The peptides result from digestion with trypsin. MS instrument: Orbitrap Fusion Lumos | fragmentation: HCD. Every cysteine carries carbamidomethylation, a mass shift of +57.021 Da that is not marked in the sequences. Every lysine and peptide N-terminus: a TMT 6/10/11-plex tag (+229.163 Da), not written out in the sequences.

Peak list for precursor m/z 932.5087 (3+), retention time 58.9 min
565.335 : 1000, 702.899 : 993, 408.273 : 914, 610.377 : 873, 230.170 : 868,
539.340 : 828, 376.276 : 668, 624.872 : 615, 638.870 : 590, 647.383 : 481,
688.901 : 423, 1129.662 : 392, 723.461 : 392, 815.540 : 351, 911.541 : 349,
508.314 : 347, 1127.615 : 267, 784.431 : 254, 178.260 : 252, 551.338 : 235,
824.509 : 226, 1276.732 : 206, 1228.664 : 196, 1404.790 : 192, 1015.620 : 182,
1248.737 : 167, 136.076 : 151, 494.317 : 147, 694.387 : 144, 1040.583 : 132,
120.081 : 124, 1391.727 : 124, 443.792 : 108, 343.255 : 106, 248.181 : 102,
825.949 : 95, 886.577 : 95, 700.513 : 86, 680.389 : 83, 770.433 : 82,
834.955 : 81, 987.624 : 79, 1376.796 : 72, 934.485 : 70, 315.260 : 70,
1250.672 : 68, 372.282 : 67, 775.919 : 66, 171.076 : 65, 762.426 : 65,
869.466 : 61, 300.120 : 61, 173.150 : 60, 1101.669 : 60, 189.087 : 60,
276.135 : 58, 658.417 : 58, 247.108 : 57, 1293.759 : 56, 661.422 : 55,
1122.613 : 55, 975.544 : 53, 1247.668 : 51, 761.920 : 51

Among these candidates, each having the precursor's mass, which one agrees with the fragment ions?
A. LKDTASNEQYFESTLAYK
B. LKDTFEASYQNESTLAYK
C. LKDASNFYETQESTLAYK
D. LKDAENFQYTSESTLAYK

Best fit: D

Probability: 99%
Fragment annotation: 120.081 immonium F, 136.076 immonium Y, 171.076 int TS-H2O, 189.087 int TS, 230.170 tag ion, 276.135 int FQ, 315.260 a1, 343.255 b1, 376.276 y1, 408.273 b3^2, 443.792 b4^2, 508.314 b5^2, 539.340 y2, 565.335 b6^2, 610.377 y3, 638.870 b7^2, 694.387 b8-NH3^2, 700.513 b2, 702.899 b8^2, 723.461 y4, 775.919 b9-NH3^2, 784.431 b9^2, 815.540 b3, 824.509 y5, 825.949 b10-H2O^2, 834.955 b10^2, 869.466 b11-H2O^2, 886.577 b4, 911.541 y6, 934.485 b12-NH3^2, 987.624 a5, 1015.620 b5, 1040.583 y7, 1101.669 a6, 1127.615 y8, 1129.662 b6, 1228.664 y9, 1248.737 a7, 1276.732 b7, 1376.796 a8, 1391.727 y10, 1404.790 b8